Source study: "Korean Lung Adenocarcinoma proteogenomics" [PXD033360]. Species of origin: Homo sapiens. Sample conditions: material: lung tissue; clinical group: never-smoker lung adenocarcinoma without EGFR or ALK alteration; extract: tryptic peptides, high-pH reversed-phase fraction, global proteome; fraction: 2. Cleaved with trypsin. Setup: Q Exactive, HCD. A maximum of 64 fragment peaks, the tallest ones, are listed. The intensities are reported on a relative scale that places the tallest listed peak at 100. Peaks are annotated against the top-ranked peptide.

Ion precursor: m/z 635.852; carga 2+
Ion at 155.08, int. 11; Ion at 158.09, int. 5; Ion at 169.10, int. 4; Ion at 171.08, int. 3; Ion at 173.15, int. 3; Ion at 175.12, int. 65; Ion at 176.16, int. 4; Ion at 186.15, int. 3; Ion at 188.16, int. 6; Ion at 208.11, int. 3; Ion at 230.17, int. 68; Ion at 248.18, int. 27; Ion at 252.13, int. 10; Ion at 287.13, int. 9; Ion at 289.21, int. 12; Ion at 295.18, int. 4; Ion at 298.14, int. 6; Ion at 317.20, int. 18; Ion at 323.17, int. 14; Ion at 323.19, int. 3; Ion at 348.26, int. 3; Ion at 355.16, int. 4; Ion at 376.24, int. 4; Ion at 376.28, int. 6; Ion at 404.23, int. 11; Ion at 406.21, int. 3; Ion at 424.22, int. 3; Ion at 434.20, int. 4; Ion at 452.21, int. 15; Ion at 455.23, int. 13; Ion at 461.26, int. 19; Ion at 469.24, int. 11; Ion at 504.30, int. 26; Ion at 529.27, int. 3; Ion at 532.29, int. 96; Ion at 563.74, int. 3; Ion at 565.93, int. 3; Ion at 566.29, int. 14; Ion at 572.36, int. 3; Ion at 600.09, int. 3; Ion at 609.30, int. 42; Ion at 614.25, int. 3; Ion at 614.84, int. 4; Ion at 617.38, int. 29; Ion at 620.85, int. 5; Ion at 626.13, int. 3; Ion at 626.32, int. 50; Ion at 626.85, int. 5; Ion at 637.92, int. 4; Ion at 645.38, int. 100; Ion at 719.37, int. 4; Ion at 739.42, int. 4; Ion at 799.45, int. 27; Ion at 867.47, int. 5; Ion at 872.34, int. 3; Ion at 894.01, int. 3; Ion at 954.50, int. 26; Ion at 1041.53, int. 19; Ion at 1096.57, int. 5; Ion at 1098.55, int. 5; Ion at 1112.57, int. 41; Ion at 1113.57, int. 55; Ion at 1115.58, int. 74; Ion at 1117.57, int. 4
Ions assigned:
175.12,y1 +R
529.27,y5
626.32,y6 +P
739.42,y7 +L
867.47,y9 +GA
954.50,y10 +S
317.20,b1 +(+229.16)-S
404.23,b2 +S
461.26,b3 +G
532.29,b4 +A
645.38,b5 +L
799.45,b7 +PG
158.09,y1-NH3
287.13,y2-NH3
455.23,y4-NH3
609.30,y6-NH3
469.24,y10-NH3²⁺
289.21,a1
376.24,a2
504.30,a4
617.38,a5
626.85,prec-H2O²⁺
155.08,int(PG)
169.10,int(PA)
252.13,int(PGP)
298.14,int(PAE)
323.17,int(PGPA)
355.16,int(GPAE)
452.21,int(PGPAE)
230.17,cleaved tag
Top candidate: (+229.16)-SSGALPGPAER [very strong]
Modifications: a TMT 6/10/11-plex tag on the N-terminus
Calculated mass: 1269.6880 Da
Intensity explained: 68%
Species: Homo sapiens
Measured neutral mass: 1269.689 Da
Residues the ladder does not order: P8-E10